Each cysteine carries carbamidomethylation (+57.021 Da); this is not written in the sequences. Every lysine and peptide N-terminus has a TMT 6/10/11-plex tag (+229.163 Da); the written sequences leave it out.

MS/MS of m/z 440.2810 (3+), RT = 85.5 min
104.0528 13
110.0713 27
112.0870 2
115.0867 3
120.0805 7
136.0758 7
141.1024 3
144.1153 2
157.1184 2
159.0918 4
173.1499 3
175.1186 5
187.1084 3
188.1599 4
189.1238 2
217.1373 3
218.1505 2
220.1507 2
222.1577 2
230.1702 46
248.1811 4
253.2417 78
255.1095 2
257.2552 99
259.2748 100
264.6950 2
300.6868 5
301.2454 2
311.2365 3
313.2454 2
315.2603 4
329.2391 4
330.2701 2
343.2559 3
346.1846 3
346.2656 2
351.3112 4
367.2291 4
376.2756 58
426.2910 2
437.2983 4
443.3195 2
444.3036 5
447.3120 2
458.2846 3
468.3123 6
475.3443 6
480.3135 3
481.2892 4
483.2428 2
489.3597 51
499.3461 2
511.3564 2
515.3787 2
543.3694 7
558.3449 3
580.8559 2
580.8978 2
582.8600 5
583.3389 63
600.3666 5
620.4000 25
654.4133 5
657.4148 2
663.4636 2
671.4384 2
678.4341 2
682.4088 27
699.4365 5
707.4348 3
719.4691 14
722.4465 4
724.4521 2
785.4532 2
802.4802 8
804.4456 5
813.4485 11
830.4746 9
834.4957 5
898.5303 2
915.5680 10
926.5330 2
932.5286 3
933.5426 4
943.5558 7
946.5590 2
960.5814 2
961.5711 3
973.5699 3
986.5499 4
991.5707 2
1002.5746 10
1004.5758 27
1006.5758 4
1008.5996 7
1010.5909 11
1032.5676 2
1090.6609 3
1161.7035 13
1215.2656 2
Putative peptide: VRDVMLK (99%)
Chemical formula: C53[13C]8H109N13[15N]2O14S
Precursor mass error: +0.3 ppm
Bonds covered: 6 of 6
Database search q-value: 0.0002
Protein match: Splicing factor, arginine/serine-rich 4/5/6 (MGAL_10B087037, A0A8B6FSC3)
Protein positions: 59-65
Neutral mass: 1317.821 Da
Annotation: imm M at 104.0528, imm R-NH3 at 112.0870, intact tag at 230.1702, b3++ at 300.6868, a1 at 301.2454, b1 at 329.2391, y1 at 376.2756, b2-NH3 at 468.3123, y2 at 489.3597, b3-NH3 at 583.3389, b3 at 600.3666, y3 at 620.4000, a4 at 671.4384, b4-NH3 at 682.4088, b4 at 699.4365, y4 at 719.4691, a5 at 802.4802, b5-NH3 at 813.4485, b5 at 830.4746, y5 at 834.4957, a6 at 915.5680, b6-NH3 at 926.5330, b6 at 943.5558, y6-NH3 at 973.5699

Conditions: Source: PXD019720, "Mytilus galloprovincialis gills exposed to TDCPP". Sample species: Mytilus galloprovincialis. Sample conditions: run type: fraction series; material: gills; mixed conditions: control, solvent control (acetone) and TDCPP 10 µg/L at 7 and 28 days; extract: high pH reversed-phase peptide fraction; fraction: fraction 7. Proteins were proteolysed with trypsin. The instrument used was LTQ Orbitrap Elite.